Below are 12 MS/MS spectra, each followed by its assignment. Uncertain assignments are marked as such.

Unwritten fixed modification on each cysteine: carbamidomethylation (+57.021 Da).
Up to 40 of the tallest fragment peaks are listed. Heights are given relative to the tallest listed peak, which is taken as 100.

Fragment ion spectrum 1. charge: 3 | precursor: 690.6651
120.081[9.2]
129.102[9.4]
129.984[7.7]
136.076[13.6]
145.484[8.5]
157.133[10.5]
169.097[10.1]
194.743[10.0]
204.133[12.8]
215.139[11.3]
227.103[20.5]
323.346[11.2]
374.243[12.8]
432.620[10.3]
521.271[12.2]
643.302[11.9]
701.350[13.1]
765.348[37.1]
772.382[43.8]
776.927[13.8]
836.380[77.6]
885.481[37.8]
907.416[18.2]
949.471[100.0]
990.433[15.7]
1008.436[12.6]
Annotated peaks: 129.102 (y1-H2O); 136.076 (Imm-Y); 204.133 (y2); 215.139 (internal TI); 374.243 (y4); 521.271 (y5); 765.348 (y7); 772.382 (y8-CH4SO); 836.380 (y8); 949.471 (y9); 990.433 (b9-H2O); 1008.436 (b9)
Plausible peptides:
  YSWGQGIDTILADEM[Oxidation]GLGK - fairly confident, 90%

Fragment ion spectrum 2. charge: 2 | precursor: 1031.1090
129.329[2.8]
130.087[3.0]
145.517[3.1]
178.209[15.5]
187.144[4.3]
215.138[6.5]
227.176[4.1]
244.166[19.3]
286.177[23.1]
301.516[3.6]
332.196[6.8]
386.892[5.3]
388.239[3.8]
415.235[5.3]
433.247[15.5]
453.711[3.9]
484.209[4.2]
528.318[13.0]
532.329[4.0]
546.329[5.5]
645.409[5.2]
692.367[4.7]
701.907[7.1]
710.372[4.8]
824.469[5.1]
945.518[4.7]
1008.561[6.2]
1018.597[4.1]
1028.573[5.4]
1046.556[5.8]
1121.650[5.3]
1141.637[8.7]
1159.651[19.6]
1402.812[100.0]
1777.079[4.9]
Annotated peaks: 130.087 (y1-NH3); 187.144 (a2); 215.138 (b2); 227.176 (internal LL); 244.166 (y2); 286.177 (b3); 332.196 (internal LAF); 415.235 (b4-H2O); 433.247 (b4); 528.318 (b5-H2O); 532.329 (internal PALIH); 546.329 (b5); 645.409 (internal PALIHI); 701.907 (y13²⁺); 1008.561 (y9); 1121.650 (y10); 1402.812 (y13)
Plausible peptides:
  TLAFLLPALIHIDGQTIPK - fairly confident, 90%

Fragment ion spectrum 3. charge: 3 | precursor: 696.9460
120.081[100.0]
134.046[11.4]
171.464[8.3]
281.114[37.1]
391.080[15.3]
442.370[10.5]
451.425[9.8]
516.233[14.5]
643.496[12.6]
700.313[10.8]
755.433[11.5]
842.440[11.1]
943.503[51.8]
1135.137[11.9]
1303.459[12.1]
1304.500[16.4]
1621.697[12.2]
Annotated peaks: 120.081 (Imm-F); 134.046 (y1); 281.114 (y2); 516.233 (b4); 1303.459 (b11)
Plausible peptides:
  KEEEPEESDDDMGFGLFD - tentative, 60%

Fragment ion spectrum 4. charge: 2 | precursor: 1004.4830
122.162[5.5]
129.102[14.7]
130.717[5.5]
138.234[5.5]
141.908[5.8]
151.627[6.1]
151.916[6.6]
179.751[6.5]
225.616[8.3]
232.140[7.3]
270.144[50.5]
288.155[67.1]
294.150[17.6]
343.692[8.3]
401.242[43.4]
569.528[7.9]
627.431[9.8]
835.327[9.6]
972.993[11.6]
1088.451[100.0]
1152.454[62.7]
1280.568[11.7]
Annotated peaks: 129.102 (y1-H2O); 270.144 (b3-H2O); 288.155 (b3); 294.150 (y2); 401.242 (b4); 1152.454 (y9); 1280.568 (y10)
Plausible peptides:
  SSIILDVKPWDDETDM[Oxidation]K - tentative, 45%
  SSILLDVKPWDDETDM[Oxidation]K - tentative, 45%

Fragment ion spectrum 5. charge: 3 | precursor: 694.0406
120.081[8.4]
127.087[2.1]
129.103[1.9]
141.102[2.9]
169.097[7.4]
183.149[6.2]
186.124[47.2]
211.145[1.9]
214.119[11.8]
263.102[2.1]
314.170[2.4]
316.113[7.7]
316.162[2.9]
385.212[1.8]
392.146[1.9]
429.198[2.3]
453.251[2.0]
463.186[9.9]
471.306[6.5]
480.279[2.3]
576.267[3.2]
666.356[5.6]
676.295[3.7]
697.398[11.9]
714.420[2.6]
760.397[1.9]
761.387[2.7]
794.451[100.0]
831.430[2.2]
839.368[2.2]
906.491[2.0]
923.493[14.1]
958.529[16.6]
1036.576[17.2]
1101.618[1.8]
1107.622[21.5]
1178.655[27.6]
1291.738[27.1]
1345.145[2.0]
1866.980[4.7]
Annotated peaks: 120.081 (Imm-F); 129.103 (y1-H2O); 141.102 (internal PA-CO); 169.097 (internal PA); 186.124 (a2); 214.119 (b2); 263.102 (internal FD); 314.170 (internal EAI); 316.113 (internal DEA); 392.146 (internal FDE); 429.198 (internal DEAI); 453.251 (y8-H2O²⁺); 463.186 (internal FDEA); 471.306 (y4); 676.295 (b6); 697.398 (y6); 794.451 (y7); 923.493 (y8); 1036.576 (y9); 1107.622 (y10); 1178.655 (y11); 1291.738 (y12); 1866.980 (y17)
Plausible peptides:
  NVFDEAILAALEPPEPARK - confident, 99%

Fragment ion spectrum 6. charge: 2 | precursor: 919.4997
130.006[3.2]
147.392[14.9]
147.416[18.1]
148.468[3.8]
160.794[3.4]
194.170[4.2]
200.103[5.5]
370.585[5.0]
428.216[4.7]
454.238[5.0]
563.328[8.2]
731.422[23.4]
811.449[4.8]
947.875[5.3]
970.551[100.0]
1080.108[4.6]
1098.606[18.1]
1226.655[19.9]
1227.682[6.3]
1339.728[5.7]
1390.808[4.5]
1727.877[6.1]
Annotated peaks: 200.103 (b2); 428.216 (b4); 563.328 (y5); 731.422 (y7); 811.449 (y16-NH3²⁺); 970.551 (y10); 1098.606 (y11); 1226.655 (y12); 1339.728 (y13)
Plausible peptides:
  AQLDALQQPAAPAPPPPR - fairly confident, 90%

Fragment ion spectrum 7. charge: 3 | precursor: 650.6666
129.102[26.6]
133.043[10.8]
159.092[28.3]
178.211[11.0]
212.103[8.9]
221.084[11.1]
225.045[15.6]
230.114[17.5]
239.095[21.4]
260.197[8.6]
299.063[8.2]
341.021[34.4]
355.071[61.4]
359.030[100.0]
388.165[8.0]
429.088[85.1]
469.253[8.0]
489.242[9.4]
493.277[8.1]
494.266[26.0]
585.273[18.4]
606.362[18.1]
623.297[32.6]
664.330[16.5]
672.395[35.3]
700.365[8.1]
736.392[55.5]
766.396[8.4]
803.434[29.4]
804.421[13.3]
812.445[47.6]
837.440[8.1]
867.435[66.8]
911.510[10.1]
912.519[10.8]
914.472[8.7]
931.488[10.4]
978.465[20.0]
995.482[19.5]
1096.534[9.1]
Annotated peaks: 129.102 (y1-H2O); 133.043 (Imm-C(cam)); 260.197 (y2); 469.253 (b9-H2O²⁺); 489.242 (y8-H2O²⁺); 493.277 (b5-NH3); 494.266 (y4); 606.362 (b6-NH3); 623.297 (y5); 672.395 (y6-CH4SO); 736.392 (y6); 766.396 (b7-NH3); 803.434 (y7-CH4SO); 837.440 (b8-NH3); 867.435 (y7); 931.488 (y8-CH4SO); 978.465 (y8-NH3); 995.482 (y8); 1096.534 (y9)
Plausible peptides:
  QGKPVICATQMLESM[Oxidation]IK - fairly confident, 90%

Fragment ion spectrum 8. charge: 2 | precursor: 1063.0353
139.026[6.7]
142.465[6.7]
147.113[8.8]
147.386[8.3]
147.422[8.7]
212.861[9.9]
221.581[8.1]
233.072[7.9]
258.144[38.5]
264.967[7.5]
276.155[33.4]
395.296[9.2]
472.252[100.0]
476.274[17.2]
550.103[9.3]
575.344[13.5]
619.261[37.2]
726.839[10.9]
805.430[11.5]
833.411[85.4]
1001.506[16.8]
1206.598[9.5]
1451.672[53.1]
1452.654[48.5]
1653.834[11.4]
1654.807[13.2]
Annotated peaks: 147.113 (y1); 258.144 (y2-H2O); 276.155 (y2); 472.252 (b4); 476.274 (y4); 575.344 (y5); 833.411 (b7); 1001.506 (b9); 1451.672 (b13); 1653.834 (y15)
Plausible peptides:
  VRTDPTYPAGFMDVVSIEK - fairly confident, 90%

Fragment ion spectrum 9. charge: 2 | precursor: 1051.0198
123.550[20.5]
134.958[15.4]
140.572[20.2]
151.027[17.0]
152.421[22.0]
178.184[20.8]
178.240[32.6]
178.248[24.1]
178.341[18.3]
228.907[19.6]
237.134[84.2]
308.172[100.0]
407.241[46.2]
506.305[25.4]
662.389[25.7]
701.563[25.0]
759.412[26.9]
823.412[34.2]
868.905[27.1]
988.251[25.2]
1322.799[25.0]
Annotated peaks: 237.134 (b2); 308.172 (b3); 407.241 (b4); 506.305 (b5); 662.389 (b7); 759.412 (y7-CH4SO); 823.412 (y7)
Plausible peptides:
  VHAVVGVLGDDTDPM[Oxidation]VSVM[Oxidation]K - fairly confident, 90%

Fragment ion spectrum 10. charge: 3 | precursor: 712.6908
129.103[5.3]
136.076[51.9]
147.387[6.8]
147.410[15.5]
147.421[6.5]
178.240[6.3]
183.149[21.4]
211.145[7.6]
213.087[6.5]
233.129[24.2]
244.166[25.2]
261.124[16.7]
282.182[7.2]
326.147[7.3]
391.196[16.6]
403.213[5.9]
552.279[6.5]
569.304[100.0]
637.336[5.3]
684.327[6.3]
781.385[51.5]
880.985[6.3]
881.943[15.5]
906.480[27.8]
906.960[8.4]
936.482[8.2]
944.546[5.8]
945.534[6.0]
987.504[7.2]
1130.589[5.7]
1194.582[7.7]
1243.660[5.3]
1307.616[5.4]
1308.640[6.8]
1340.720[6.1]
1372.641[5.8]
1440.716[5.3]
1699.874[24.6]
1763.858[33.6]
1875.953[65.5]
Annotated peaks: 129.103 (y1-H2O); 136.076 (Imm-Y); 183.149 (internal PL-CO); 211.145 (internal PL); 213.087 (internal PD); 233.129 (a2); 244.166 (y2); 261.124 (b2); 282.182 (internal PLA); 326.147 (internal PNN); 391.196 (y7²⁺); 552.279 (y5-NH3); 569.304 (y5); 684.327 (y6); 781.385 (y7); 881.943 (y15²⁺); 944.546 (b8); 1875.953 (y16)
Plausible peptides:
  YPLAVRPFYTM[Oxidation]PDPNNPK - fairly confident, 90%

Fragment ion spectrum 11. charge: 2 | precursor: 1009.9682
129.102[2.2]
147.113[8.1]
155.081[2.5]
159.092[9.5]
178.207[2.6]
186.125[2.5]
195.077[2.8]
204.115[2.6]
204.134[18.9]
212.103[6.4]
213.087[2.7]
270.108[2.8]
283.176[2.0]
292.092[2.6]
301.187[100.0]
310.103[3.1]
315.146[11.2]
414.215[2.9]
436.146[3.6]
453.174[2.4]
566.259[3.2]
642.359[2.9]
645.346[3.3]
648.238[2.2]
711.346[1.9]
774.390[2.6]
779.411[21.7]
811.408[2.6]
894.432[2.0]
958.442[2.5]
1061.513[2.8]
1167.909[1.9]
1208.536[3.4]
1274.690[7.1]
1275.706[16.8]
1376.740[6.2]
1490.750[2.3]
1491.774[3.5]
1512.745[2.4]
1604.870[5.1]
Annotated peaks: 129.102 (y1-H2O); 147.113 (y1); 155.081 (internal PG); 159.092 (Imm-W); 186.125 (y2-H2O); 195.077 (b2-NH3); 204.134 (y2); 212.103 (b2); 213.087 (internal PD); 270.108 (internal PDG); 283.176 (y3-H2O); 301.187 (y3); 310.103 (b3-NH3); 453.174 (b5-H2O); 566.259 (b6-H2O); 645.346 (y6); 774.390 (y7); 811.408 (b8); 894.432 (b9-CH4SO); 958.442 (b9); 1061.513 (y9); 1208.536 (y10)
Plausible peptides:
  NPDGSLNLM[Oxidation]TWECAIPGK - fairly confident, 90%

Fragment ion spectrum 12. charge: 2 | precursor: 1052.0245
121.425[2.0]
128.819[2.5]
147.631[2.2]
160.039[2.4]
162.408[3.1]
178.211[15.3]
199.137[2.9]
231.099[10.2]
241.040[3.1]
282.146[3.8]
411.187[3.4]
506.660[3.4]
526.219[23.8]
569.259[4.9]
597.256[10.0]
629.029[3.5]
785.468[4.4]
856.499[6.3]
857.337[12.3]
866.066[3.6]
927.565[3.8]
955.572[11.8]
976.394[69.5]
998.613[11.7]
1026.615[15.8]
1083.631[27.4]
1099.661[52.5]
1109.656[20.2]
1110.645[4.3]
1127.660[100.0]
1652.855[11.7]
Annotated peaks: 231.099 (y2-H2O); 282.146 (internal PPS); 411.187 (internal PPSE); 597.256 (internal PPSEDA); 785.468 (b7); 856.499 (b8); 955.572 (b9); 976.394 (y9); 998.613 (a10); 1026.615 (b10); 1099.661 (a11); 1109.656 (b11-H2O); 1127.660 (b11); 1652.855 (b16)
Plausible peptides:
  FASRPLIAVATPPSEDAMET - fairly confident, 90%

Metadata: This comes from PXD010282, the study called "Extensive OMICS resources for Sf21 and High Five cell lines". The study covers Spodoptera frugiperda and Trichoplusia ni. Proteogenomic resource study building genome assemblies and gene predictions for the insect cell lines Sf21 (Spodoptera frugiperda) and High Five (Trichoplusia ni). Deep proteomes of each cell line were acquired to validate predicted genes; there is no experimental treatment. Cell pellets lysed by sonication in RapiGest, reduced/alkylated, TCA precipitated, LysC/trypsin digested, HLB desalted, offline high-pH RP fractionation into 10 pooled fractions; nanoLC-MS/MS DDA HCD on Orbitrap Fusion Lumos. The proteins underwent trypsin digestion. The peak lists were processed by MaxQuant, which moves fragments of known charge to their 1+ m/z.